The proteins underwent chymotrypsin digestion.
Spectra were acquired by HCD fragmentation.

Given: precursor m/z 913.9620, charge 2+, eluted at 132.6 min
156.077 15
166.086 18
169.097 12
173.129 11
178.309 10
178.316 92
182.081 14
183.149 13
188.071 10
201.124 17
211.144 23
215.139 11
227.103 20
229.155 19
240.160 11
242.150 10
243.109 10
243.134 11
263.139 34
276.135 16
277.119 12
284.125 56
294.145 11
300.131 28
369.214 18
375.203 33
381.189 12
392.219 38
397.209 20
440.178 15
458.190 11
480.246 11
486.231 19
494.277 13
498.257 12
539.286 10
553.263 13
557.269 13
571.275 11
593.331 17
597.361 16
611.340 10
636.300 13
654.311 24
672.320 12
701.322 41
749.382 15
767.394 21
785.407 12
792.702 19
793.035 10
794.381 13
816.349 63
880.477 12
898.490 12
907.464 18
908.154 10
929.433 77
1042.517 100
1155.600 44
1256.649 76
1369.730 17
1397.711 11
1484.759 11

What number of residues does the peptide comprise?
Length: 19 residues.

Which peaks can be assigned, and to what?
156.077 y_1 +H, 243.109 y_2 +S, 300.131 y_3 +G, 486.231 y_5 +SV, 557.269 y_6 +A, 701.322 y_8 +GS, 816.349 y_9 +D, 929.433 y_10 +L, 1042.517 y_11 +L, 1155.600 y_12 +I, 1256.649 y_13 +T, 1369.730 y_14 +I, 1484.759 y_15 +D, 458.190 b_5, 571.275 b_6 +I, 672.320 b_7 +T, 785.407 b_8 +I, 898.490 b_9 +L, 381.189 y_4-H2O, 440.178 b_5-H2O, 553.263 b_6-H2O, 654.311 b_7-H2O, 767.394 b_8-H2O, 880.477 b_9-H2O, 169.097 int. PA, 215.139 int. IT, 284.125 int. PAD, 397.209 int. PADI, 498.257 int. PADIT, 611.340 int. PADITI

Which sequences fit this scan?
SSPADITILLDGSASVGSH
Certainty: confident
Alternative assignments: none

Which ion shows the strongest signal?
The ion observed at m/z 1042.517 is y_11. It represents the last 11 residues (LLDGSASVGSH), charge 1+.

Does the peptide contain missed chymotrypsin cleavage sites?
2 left uncut: after L9 and L10.

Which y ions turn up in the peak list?
y1, y2, y3, y5, y6, y8, y9, y10, y11, y12, y13, y14 and y15.